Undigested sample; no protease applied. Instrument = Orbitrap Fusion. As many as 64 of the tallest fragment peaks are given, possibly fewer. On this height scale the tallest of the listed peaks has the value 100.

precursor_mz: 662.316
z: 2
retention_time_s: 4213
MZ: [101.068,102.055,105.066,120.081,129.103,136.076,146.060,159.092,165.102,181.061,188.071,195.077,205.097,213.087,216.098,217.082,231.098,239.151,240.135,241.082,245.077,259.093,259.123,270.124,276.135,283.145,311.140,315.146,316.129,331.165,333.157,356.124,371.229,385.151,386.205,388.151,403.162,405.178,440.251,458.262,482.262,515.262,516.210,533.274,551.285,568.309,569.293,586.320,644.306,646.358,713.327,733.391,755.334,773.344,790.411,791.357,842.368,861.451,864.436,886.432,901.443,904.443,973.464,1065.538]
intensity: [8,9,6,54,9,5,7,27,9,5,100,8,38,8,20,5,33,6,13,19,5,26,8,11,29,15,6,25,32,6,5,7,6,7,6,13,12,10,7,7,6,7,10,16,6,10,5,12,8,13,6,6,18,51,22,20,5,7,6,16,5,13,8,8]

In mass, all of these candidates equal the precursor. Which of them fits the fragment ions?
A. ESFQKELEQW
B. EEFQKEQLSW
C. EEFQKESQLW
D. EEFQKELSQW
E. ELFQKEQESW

Option: D; peptide: EEFQKELSQW. For the b and y ions, the match counts are 3 for A, 6 for B, 6 for C, 8 for D and 2 for E.

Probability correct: 0.99
Peak assignments: 205.097 (y1), 333.157 (y2), 533.274 (y4), 790.411 (y6), 1065.538 (y8), 259.093 (b2), 791.357 (b6), 904.443 (b7), 315.146 (y2-H2O), 316.129 (y2-NH3), 403.162 (y3-NH3), 515.262 (y4-H2O), 901.443 (y7-NH3), 241.082 (b2-H2O), 388.151 (b3-H2O), 516.210 (b4-H2O), 644.306 (b5-H2O), 773.344 (b6-H2O), 886.432 (b7-H2O), 973.464 (b8-H2O), 102.055 (a1), 231.098 (a2), 216.098 (internal SQ), 276.135 (internal FQ), 371.229 (internal KEL), 386.205 (internal QKE), 405.178 (internal EFQ), 458.262 (internal KELS), 120.081 (Imm-F), 159.092 (Imm-W)